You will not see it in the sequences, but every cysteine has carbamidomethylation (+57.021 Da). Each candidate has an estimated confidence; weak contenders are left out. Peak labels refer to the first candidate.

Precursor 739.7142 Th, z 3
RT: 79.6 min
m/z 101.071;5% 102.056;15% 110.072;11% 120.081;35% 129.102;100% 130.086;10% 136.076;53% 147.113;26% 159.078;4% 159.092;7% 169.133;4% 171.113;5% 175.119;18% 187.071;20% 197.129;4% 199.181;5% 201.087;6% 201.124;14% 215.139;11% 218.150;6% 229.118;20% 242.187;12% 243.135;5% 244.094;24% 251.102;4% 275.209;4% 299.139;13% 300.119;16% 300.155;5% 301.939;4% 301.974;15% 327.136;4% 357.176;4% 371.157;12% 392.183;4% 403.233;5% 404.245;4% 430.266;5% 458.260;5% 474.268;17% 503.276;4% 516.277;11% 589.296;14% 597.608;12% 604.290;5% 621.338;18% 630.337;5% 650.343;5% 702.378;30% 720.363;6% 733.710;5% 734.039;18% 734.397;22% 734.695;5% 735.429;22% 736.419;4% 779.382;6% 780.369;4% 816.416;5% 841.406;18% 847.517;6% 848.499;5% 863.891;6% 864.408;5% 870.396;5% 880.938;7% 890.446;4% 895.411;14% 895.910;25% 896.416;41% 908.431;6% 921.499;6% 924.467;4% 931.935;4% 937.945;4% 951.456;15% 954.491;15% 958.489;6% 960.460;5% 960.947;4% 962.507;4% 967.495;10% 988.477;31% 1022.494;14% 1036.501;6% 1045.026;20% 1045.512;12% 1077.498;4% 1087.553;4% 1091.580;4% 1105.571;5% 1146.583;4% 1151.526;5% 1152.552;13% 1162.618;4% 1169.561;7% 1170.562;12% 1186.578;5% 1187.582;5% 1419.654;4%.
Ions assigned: y1 175.119 | y3 403.233 | y4 474.268 | y5 589.296 | y6 702.378 | y9++ 516.277 | y10 1146.583 | y11++ 630.337 | y16++ 937.945 | y17++ 988.477 | y18++ 1045.026 | b2 242.187 | b4 458.260 | b8 958.489 | b10 1186.578 | y11-H2O++ 621.338 | y18-NH3++ 1036.501 | b10-NH3 1169.561 | a4 430.266 | precursor-H2O+++ 733.710 | precursor-NH3+++ 734.039 | internal LDA 300.155 | imm(E) 102.056 | b10 isotope 1187.582
Call: KLTDELEELDSNKLDAVER (very strong, 99%)
Modifications: none; Elemental formula: C93H157N25O37; Monoisotopic mass: 2216.1172 Da; Matched intensity: 24%; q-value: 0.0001

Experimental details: Taxon: Arabidopsis thaliana. Recorded for this sample: strain: Columbia-0; genotype: wild type. Proteins were cut into peptides with trypsin. These are HCD spectra acquired on Q Exactive HF.